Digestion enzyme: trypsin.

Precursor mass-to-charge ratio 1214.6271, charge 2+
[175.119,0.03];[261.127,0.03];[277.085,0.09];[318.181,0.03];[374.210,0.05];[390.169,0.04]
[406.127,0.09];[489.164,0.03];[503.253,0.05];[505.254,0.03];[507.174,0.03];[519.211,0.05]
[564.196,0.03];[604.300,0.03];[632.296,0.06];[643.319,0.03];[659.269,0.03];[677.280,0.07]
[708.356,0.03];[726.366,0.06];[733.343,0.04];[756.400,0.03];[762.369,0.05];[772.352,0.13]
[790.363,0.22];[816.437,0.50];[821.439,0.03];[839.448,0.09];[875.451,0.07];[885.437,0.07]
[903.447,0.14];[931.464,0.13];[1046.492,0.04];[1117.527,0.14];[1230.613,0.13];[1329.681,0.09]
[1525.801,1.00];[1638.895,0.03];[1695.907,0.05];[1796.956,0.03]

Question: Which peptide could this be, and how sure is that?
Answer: LLM[Oxidation]EETGIPVVIADDPLTC[Carbamidomethyl]VAR - very high

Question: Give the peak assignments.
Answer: 175.119: y1, 261.127: LM[Oxidation] internal, 277.085: M[Oxidation]E internal, 374.210: b3, 390.169: LM[Oxidation]E internal, 406.127: M[Oxidation]EE internal, 503.253: b4, 505.254: y4, 507.174: M[Oxidation]EET internal, 519.211: LM[Oxidation]EE internal, 604.300: a5, 632.296: b5, 726.366: b7-CH4SO, 733.343: b6, 762.369: a7, 772.352: b7-H2O, 790.363: b7, 816.437: y7, 839.448: y16-H2O^2, 875.451: a8, 885.437: b8-H2O, 903.447: b8, 931.464: y8, 1046.492: y9, 1117.527: y10, 1230.613: y11, 1329.681: y12, 1525.801: y14, 1638.895: y15, 1695.907: y16, 1796.956: y17

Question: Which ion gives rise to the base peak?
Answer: Ion y14 is the peak at m/z 1525.801: the last 14 residues (PVVIADDPLTCVAR), charge 1+.

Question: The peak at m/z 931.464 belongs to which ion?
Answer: The ion y8 accounts for m/z 931.464: the last 8 residues (DPLTCVAR), charge 1+.